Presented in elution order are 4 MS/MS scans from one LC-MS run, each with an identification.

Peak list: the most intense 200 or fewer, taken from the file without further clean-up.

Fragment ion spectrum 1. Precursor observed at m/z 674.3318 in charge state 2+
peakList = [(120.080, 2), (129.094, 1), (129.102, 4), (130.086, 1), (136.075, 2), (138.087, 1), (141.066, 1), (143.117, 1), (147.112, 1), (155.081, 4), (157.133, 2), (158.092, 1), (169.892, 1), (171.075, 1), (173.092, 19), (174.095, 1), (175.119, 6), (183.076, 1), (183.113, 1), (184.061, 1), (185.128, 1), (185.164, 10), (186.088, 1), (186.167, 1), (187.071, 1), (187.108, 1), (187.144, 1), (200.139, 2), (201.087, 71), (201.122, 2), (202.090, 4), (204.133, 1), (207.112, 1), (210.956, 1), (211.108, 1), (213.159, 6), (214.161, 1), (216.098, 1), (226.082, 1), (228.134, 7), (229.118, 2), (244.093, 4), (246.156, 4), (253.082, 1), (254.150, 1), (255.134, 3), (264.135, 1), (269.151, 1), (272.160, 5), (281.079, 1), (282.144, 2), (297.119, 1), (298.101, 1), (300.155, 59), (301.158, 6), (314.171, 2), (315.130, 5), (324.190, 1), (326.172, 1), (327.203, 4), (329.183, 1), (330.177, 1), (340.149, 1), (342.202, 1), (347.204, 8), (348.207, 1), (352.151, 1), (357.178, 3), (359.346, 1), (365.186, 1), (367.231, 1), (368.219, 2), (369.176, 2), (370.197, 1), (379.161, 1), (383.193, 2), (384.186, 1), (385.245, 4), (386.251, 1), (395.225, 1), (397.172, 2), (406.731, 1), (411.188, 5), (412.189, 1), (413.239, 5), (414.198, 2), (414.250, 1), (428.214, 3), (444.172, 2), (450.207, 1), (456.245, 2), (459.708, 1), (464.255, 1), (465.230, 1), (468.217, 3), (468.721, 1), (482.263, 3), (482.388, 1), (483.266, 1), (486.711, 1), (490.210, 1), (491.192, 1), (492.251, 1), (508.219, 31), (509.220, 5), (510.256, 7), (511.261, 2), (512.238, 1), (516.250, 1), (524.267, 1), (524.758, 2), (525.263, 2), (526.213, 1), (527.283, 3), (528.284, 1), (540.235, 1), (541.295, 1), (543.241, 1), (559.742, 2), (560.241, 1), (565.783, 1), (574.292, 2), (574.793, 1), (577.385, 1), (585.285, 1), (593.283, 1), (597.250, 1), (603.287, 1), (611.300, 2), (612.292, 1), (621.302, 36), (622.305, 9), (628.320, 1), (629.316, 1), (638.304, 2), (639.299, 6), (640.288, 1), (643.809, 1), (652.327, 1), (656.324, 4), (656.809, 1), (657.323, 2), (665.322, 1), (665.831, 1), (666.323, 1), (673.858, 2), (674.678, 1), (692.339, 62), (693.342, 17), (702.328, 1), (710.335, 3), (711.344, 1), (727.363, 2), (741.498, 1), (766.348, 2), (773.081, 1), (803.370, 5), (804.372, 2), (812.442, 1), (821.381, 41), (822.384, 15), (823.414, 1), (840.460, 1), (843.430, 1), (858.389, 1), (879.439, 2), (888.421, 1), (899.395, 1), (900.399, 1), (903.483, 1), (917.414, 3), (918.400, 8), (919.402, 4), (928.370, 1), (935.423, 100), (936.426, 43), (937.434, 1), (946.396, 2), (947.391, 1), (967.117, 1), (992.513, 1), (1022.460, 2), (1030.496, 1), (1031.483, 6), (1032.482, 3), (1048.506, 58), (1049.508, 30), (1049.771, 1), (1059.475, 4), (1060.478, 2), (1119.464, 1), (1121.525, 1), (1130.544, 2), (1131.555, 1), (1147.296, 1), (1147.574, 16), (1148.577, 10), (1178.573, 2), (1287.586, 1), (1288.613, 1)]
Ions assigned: 175.119 y1, 246.156 y2, 347.204 y3, 508.219 y4, 621.302 y5, 692.339 y6, 821.381 y7, 935.423 y8, 468.217 y8^2+, 1048.506 y9, 524.758 y9^2+, 1147.574 y10, 574.292 y10^2+, 201.087 b2, 300.155 b3, 413.239 b4, 527.283 b5, 656.324 b6, 727.363 b7, 158.092 y1-17, 330.177 y3-17, 490.210 y4-18, 491.192 y4-17, 603.287 y5-18, 803.370 y7-18, 917.414 y8-18, 918.400 y8-17, 459.708 y8-17^2+, 1030.496 y9-18, 1031.483 y9-17, 516.250 y9-17^2+, 1130.544 y10-17, 565.783 y10-17^2+, 183.076 b2-18, 282.144 b3-18, 395.225 b4-18, 510.256 b5-17, 639.299 b6-17, 710.335 b7-17, 823.414 b8-17, 173.092 a2, 272.160 a3, 385.245 a4, 665.322 prec-18^2+, 157.133 int(AL-28), 185.128 int(AL), 185.164 int(VL-28), 200.139 int(LN-28), 201.122 int(EV-28), 211.108 int(EV-18), 213.159 int(VL), 216.098 int(NE-28), 226.082 int(NE-18), 228.134 int(LN), 229.118 int(EV), 244.093 int(NE), 297.119 int(NEA-18), 314.171 int(EAL), 315.130 int(NEA), 324.190 int(EVL-18), 327.203 int(VLN), 342.202 int(EVL), 357.178 int(LNE), 428.214 int(LNEA), 456.245 int(EVLN), 174.095 a2 isotope, 186.167 int(VL-28) isotope, 202.090 b2 isotope, 214.161 int(VL) isotope, 301.158 b3 isotope, 348.207 y3 isotope, 386.251 a4 isotope, 468.721 y8^2+ isotope, 509.220 y4 isotope, 511.261 b5-17 isotope, 525.263 y9^2+ isotope, 528.284 b5 isotope, 574.793 y10^2+ isotope, 622.305 y5 isotope, 657.323 b6 isotope, 693.342 y6 isotope, 711.344 b7-17 isotope, 804.372 y7-18 isotope, 822.384 y7 isotope, 919.402 y8-17 isotope, 936.426 y8 isotope, 937.434 y8 2nd isotope, 1032.482 y9-17 isotope, 1049.508 y9 isotope, 1131.555 y10-17 isotope, 1148.577 y10 isotope
Leading candidate: AEVLNEALC[+58.0055]TAR
How sure: 90%
Other contenders: n/a
Protein match: Aminoglycoside phosphotransferase domain-containing protein (CLOSTASPAR_00705, C0CUL3); Protein positions: 32-43; Measured neutral mass: 1346.649 Da

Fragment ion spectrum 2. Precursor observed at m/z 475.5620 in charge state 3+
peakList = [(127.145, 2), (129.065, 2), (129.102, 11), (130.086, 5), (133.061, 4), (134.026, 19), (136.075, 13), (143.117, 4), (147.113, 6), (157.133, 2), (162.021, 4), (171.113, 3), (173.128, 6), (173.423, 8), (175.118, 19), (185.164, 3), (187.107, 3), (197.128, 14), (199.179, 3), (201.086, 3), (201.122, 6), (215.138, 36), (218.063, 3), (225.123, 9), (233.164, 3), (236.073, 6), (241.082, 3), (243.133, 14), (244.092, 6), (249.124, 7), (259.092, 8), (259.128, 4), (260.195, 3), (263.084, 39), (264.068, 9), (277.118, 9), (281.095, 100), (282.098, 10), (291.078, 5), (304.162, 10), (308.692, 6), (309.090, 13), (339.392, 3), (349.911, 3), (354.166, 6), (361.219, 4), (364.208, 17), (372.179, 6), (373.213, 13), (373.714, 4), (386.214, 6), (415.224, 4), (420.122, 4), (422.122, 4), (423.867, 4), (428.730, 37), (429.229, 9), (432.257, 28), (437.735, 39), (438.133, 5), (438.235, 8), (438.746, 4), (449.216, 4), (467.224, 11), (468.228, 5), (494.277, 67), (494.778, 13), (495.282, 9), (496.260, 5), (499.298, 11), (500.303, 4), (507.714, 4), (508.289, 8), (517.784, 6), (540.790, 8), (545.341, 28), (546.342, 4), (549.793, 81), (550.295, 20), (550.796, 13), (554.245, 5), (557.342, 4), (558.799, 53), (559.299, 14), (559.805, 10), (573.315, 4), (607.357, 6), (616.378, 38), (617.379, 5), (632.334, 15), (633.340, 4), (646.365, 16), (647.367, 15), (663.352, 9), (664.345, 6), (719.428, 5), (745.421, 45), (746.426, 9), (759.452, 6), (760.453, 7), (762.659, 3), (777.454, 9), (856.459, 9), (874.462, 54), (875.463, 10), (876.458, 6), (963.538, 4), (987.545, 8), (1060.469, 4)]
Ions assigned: 175.118 y1, 304.162 y2, 432.257 y3, 545.341 y4, 616.378 y5, 308.692 y5^2+, 745.421 y6, 373.213 y6^2+, 874.462 y7, 437.735 y7^2+, 987.545 y8, 494.277 y8^2+, 558.799 y9^2+, 632.334 y10^2+, 309.090 b2, 438.133 b3, 364.208 y6-18^2+, 856.459 y7-18, 428.730 y7-18^2+, 549.793 y9-18^2+, 291.078 b2-18, 420.122 b3-18, 134.026 a1, 281.095 a2, 201.086 int(EA), 215.138 int(EI-28), 225.123 int(EI-18), 241.082 int(EE-18), 243.133 int(EI), 249.124 int(FE-28), 259.092 int(EE), 277.118 int(FE), 354.166 int(EIE-18), 372.179 int(EIE), 282.098 a2 isotope, 373.714 y6^2+ isotope, 429.229 y7-18^2+ isotope, 438.235 y7^2+ isotope, 494.778 y8^2+ isotope, 495.282 y8^2+ 2nd isotope, 546.342 y4 isotope, 550.295 y9-18^2+ isotope, 550.796 y9-18^2+ 2nd isotope, 559.299 y9^2+ isotope, 559.805 y9^2+ 2nd isotope, 617.379 y5 isotope, 746.426 y6 isotope, 875.463 y7 isotope
Leading candidate: C[+58.0055]FEIEEALKER
How sure: 90%
Other contenders: n/a
Protein match: Malate dehydrogenase (Oxaloacetate-decarboxylating) (ABID13_000037, A0A3E2VGM9); Protein positions: 140-150; Measured neutral mass: 1423.664 Da

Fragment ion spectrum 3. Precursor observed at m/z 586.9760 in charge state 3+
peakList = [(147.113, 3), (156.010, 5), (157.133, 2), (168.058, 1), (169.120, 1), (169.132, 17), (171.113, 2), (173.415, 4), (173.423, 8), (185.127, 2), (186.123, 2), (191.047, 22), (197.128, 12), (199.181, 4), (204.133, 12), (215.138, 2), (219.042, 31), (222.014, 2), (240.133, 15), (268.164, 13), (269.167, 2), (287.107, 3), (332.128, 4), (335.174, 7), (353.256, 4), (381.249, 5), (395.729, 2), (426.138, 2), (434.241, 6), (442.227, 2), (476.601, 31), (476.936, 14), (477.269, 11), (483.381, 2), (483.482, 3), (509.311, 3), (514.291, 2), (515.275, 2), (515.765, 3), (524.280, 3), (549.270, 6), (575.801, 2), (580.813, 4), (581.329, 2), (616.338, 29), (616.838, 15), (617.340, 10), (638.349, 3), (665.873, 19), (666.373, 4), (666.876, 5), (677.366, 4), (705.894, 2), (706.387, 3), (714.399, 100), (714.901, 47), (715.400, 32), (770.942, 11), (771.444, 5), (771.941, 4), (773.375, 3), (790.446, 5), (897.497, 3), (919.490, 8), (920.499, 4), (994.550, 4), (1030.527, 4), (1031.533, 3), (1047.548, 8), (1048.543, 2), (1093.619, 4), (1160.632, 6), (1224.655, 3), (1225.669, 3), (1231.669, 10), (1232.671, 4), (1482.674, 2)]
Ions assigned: 147.113 y1, 204.133 y2, 335.174 y3, 434.241 y4, 549.270 y5, 677.366 y6, 790.446 y7, 395.729 y7^2+, 919.490 y8, 1047.548 y9, 524.280 y9^2+, 1160.632 y10, 580.813 y10^2+, 1231.669 y11, 616.338 y11^2+, 665.873 y12^2+, 714.399 y13^2+, 476.601 y13^3+, 770.942 y14^2+, 219.042 b2, 332.128 b3, 186.123 y2-18, 1030.527 y9-17, 515.275 y9-18^2+, 515.765 y9-17^2+, 191.047 a2, 157.133 int(AL-28), 169.132 int(PV-28), 171.113 int(VA), 185.127 int(AL), 197.128 int(PV), 268.164 int(PVA), 381.249 int(LPVA), 442.227 int(ALQE), 509.311 int(PVALQ), 638.349 int(PVALQE), 269.167 int(PVA) isotope, 476.936 y13^3+ isotope, 477.269 y13^3+ 2nd isotope, 616.838 y11^2+ isotope, 617.340 y11^2+ 2nd isotope, 666.373 y12^2+ isotope, 666.876 y12^2+ 2nd isotope, 714.901 y13^2+ isotope, 715.400 y13^2+ 2nd isotope, 771.444 y14^2+ isotope, 771.941 y14^2+ 2nd isotope, 920.499 y8 isotope, 1031.533 y9-17 isotope, 1048.543 y9 isotope, 1232.671 y11 isotope
Leading candidate: GC[+58.0055]LPVALQELKDVMGK
How sure: 90%
Other contenders: n/a
Protein match: Aldehyde-alcohol dehydrogenase (CLOSTASPAR_00305, C0CTK7); Protein positions: 477-492; Measured neutral mass: 1757.906 Da

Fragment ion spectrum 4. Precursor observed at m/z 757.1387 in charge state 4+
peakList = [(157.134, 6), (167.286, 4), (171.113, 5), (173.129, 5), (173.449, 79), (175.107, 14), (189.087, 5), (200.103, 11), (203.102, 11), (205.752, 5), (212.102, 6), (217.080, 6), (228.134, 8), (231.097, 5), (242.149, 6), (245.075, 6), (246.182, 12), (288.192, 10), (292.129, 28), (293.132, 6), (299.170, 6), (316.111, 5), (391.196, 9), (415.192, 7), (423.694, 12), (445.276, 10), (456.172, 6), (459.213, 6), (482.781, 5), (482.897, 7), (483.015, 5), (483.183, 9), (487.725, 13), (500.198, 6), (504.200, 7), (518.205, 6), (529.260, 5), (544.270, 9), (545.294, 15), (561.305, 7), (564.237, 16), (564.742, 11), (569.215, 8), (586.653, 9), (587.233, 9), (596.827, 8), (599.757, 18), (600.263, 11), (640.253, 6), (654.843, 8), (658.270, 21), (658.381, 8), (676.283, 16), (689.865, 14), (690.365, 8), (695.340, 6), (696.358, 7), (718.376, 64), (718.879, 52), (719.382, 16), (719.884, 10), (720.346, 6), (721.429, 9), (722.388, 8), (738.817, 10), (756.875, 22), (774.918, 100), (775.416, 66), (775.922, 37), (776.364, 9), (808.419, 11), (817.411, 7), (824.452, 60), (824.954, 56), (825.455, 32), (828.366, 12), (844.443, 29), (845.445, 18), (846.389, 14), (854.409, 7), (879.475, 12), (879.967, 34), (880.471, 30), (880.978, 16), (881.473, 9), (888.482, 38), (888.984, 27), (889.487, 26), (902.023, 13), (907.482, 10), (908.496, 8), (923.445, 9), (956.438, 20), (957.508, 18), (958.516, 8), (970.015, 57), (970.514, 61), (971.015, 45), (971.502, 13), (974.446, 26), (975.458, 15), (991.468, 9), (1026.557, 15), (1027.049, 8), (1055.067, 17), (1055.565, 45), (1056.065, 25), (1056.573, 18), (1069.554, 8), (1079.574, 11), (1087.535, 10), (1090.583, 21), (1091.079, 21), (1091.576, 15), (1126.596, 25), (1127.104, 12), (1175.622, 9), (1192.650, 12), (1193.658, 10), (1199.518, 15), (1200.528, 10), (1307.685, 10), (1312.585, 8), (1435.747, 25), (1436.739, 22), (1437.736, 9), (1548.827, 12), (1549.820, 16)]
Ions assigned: 246.182 y2, 445.276 y4, 721.429 y6, 482.781 y8^2+, 1079.574 y9, 1192.650 y10, 596.827 y10^2+, 1307.685 y11, 689.865 y12^2+, 1435.747 y13, 718.376 y13^2+, 1548.827 y14, 774.918 y14^2+, 824.452 y15^2+, 888.482 y16^2+, 970.015 y17^2+, 1026.557 y18^2+, 1055.067 y19^2+, 1090.583 y20^2+, 203.102 b2, 518.205 b5, 676.283 b7, 846.389 b9, 974.446 b11, 1087.535 b12, 879.475 y16-18^2+, 879.967 y16-17^2+, 500.198 b5-18, 587.233 b6-18, 658.270 b7-18, 828.366 b9-18, 956.438 b11-18, 175.107 a2, 171.113 int(AV), 189.087 int(TD-28), 200.103 int(AQ), 217.080 int(TD), 228.134 int(QV), 242.149 int(AVA), 245.075 int(DE), 292.129 int(YQ), 299.170 int(AQV), 391.196 int(YQV), 293.132 int(YQ) isotope, 690.365 y12^2+ isotope, 718.879 y13^2+ isotope, 719.382 y13^2+ 2nd isotope, 719.884 y13^2+ 3rd isotope, 775.416 y14^2+ isotope, 775.922 y14^2+ 2nd isotope, 824.954 y15^2+ isotope, 825.455 y15^2+ 2nd isotope, 880.471 y16-17^2+ isotope, 880.978 y16-17^2+ 2nd isotope, 881.473 y16-17^2+ 3rd isotope, 888.984 y16^2+ isotope, 889.487 y16^2+ 2nd isotope, 970.514 y17^2+ isotope, 971.015 y17^2+ 2nd isotope, 1027.049 y18^2+ isotope, 1091.079 y20^2+ isotope, 1091.576 y20^2+ 2nd isotope, 1193.658 y10 isotope, 1436.739 y13 isotope, 1437.736 y13 2nd isotope, 1549.820 y14 isotope
Leading candidate: TTDEASAVAAGLYQVIGADIDDKYIAQVK
How sure: 99%
Other contenders: n/a
Calculated monoisotopic mass: 3024.5292 Da; Intensity explained: 65%; Cleavages seen: 19 of 28; Protein match: Phosphoglucomutase (CLOSTASPAR_06745, C0DBT8); Protein positions: 131-159; Measured neutral mass: 3024.526 Da

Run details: Study of urolithin metabolism by gut Enterocloster species. Cultures of E. asparagiformis, E. citroniae and E. pacaense were treated with urolithin M6 or DMSO vehicle, and untargeted proteomics was used to find proteins induced by the urolithin, leading to a 10-hydroxy urolithin dehydroxylase operon (uxd). Recorded for this sample: material: cell lysate; treatment: vehicle (DMSO); time: 4 h. Enzymatic digestion was performed using trypsin. Which instrument? Orbitrap Fusion.